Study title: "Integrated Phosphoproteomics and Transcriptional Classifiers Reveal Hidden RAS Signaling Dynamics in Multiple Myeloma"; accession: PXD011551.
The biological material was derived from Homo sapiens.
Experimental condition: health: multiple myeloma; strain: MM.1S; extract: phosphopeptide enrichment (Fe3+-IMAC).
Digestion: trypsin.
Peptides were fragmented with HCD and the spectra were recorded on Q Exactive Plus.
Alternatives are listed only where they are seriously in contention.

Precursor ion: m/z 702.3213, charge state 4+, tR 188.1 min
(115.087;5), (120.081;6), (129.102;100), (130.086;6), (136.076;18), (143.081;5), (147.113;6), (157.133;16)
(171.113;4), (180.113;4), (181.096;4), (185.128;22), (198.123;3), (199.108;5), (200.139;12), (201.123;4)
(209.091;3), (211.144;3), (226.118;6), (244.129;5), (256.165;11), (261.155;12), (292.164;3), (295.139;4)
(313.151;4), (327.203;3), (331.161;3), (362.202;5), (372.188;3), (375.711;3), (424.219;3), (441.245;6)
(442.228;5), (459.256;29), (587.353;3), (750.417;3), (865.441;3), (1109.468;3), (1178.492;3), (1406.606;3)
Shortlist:
* LAAAKS(+79.97)LDFFRS(+79.97)MDDIDYKPTNK | fairly high
Mods: phosphorylation on S6 and phosphorylation on S12 | Calculated monoisotopic mass: 2805.2486 Da | Explained intensity: 89% | Cleavages seen: 10 of 22 | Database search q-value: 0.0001 | Protein match: DENN domain-containing protein 1B (DENND1B, Q6P3S1) | Order not shown by the fragments: L1-A2, K5-I16
Ions assigned:
(115.087;5) (int(AA-CO)), (120.081;6) (immonium F), (129.102;100) (y1-H2O), (130.086;6) (y1-NH3), (136.076;18) (immonium Y), (143.081;5) (int(AA)), (147.113;6) (y1), (157.133;16) (a2)
(171.113;4) (int(PT-CO)), (180.113;4) (?), (181.096;4) (int(PT-H2O)), (185.128;22) (b2), (198.123;3) (?), (199.108;5) (int(PT)), (200.139;12) (int(AK)), (201.123;4) (?)
(209.091;3) (?), (211.144;3) (?), (226.118;6) (?), (244.129;5) (y2-NH3), (256.165;11) (b3), (261.155;12) (y2), (292.164;3) (int(YK)), (295.139;4) (int(PTN-H2O))
(313.151;4) (int(PTN)), (327.203;3) (b4), (331.161;3) (?), (362.202;5) (y3), (372.188;3) (?), (375.711;3) (y6 2+), (424.219;3) (y7-H2O 2+), (441.245;6) (y4-H2O)
(442.228;5) (y4-NH3), (459.256;29) (y4), (587.353;3) (y5), (750.417;3) (y6), (865.441;3) (y7), (1109.468;3) (?), (1178.492;3) (?), (1406.606;3) (?)